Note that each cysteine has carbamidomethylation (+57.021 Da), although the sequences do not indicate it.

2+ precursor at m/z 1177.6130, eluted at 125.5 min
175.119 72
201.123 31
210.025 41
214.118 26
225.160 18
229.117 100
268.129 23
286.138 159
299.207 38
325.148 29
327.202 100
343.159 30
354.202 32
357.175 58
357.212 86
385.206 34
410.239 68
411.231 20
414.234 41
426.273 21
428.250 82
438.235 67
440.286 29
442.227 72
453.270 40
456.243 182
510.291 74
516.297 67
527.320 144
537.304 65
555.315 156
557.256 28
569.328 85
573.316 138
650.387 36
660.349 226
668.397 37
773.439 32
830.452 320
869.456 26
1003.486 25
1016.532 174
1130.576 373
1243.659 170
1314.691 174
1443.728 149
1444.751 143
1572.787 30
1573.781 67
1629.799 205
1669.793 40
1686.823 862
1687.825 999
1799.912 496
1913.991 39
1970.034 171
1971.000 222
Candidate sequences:
- VEGVGIIGGEEAINWGLSGPMLR 0.99
Mods: none | Chemical formula: C104H168N28O32S | Calculated mass: 2353.2100 Da | Precursor error: +0.6 ppm | Matched intensity: 81% | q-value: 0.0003 | From protein: NAD(P)H-quinone oxidoreductase subunit H, chloroplastic (ndhH, P56753) | Protein positions: 203-225 | Neutral mass: 2353.211 Da | Order not shown by the fragments: V1-E2, P20-L22
Annotated peaks: 1687.83 is y16 isotope; 1686.82 is y16; 1799.91 is y17; 1130.58 is y10; 830.45 is y8; 660.35 is y6; 1629.80 is y15; 1314.69 is y12; 1016.53 is y9; 1970.03 is y19; 1243.66 is y11; 286.14 is b3; 555.32 is b6; 1443.73 is y13; 527.32 is a6; 573.32 is y5; 327.20 is int(GVGI); 229.12 is b2; 357.21 is a4; 175.12 is y1; 442.23 is b5; 516.30 is y4; 537.30 is b6-H2O; 357.18 is int(IGGE); 414.23 is a5; 1669.79 is y16-NH3; 668.40 is b7; 650.39 is b7-H2O; 385.21 is b4; 773.44 is y7; 201.12 is a2; 343.16 is int(EGVG); 1572.79 is y14; 214.12 is int(GVG); 268.13 is b3-H2O

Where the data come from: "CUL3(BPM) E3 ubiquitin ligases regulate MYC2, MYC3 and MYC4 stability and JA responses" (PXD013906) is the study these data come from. The sample material stems from Arabidopsis thaliana. The sample: material: seedlings; genotype: 35S:GFP-BPM6 overexpression; extract: co-immunoprecipitation. Digestion of the proteins employed trypsin. Run on Q Exactive.